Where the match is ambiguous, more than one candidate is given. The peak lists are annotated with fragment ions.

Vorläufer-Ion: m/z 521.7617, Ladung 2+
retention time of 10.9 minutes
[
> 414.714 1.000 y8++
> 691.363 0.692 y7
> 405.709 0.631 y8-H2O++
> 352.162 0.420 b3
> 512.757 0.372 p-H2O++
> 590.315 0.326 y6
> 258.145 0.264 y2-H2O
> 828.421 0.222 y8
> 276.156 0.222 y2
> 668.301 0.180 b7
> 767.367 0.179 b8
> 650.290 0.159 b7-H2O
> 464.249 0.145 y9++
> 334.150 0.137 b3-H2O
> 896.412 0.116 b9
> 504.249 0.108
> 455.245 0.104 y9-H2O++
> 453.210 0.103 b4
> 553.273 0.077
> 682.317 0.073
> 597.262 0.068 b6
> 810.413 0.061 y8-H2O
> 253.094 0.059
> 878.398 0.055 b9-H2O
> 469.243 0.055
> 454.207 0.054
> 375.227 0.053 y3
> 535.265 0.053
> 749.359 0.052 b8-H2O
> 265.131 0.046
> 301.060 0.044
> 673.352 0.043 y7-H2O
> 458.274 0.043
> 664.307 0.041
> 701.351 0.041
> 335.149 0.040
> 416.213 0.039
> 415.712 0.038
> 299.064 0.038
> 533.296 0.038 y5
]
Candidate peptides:
* DVHTGSAVEK [99%]
Modified residues: none; Formula: C43H71N13O17; Calculated monoisotopic mass: 1041.5091 Da; Error: -0.2 ppm; Cleavages seen: 9 of 9; Residues the ladder does not order: none

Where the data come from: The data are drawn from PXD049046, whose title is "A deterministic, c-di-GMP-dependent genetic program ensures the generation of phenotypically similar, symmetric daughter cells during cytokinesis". The sample analysed here came from Myxococcus xanthus. Experimental condition: material: cells; treatment: biotin 100 µM and cephalexin 35 µg/ml; time: 4 h; medium: 1% CTT liquid medium; extract: streptavidin enrichment of biotinylated proteins, on-bead tryptic digest. For digestion, trypsin was used. Spectra were recorded on Orbitrap Exploris 480 using HCD fragmentation.